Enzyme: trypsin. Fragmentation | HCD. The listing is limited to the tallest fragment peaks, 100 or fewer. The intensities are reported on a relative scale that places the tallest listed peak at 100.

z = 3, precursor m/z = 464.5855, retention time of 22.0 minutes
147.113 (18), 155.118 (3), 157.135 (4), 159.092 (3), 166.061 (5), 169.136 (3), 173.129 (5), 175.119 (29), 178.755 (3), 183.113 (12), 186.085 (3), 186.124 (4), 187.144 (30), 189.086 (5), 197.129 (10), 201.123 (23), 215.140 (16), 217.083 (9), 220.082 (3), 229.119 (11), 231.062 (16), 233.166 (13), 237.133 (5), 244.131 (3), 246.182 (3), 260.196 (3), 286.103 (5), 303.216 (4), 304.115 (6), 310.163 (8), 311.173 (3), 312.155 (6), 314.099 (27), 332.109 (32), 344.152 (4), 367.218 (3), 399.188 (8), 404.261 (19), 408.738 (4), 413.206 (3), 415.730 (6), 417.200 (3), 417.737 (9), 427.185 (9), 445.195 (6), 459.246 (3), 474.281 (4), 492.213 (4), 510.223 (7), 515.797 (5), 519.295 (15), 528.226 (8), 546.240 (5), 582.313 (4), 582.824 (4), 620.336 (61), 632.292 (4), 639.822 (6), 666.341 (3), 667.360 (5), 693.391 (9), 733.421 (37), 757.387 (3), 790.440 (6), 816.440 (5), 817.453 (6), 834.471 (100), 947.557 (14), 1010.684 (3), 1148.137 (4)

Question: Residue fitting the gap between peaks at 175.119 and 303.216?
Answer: For a gap of 128.097, the match is lysine (K), with residue mass 128.095.

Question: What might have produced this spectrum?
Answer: IDDTITITDTKR (prob. 99%)

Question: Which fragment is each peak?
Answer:
834.471,y7
620.336,y5
733.421,y6
332.109,DDT internal
187.144,TI-CO internal
175.119,y1
314.099,DDT-H2O internal
201.123,a2
404.261,y3
231.062,DD internal
215.140,TI internal
519.295,y4
947.557,y8
229.119,b2
197.129,TI-H2O internal
417.737,y7²⁺
217.083,DT internal
427.185,b4-H2O
817.453,y7-NH3
445.195,b4
639.822,y11²⁺
515.797,y9-H2O²⁺
189.086,DT-CO internal
474.281,y8²⁺
303.216,y2
408.738,y7-H2O²⁺
582.313,y10²⁺
344.152,b3
367.218,y6²⁺
417.200,a4

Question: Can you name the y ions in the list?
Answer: y1, y2, y3, y4, y5, y6, y7, y8, y10 and y11.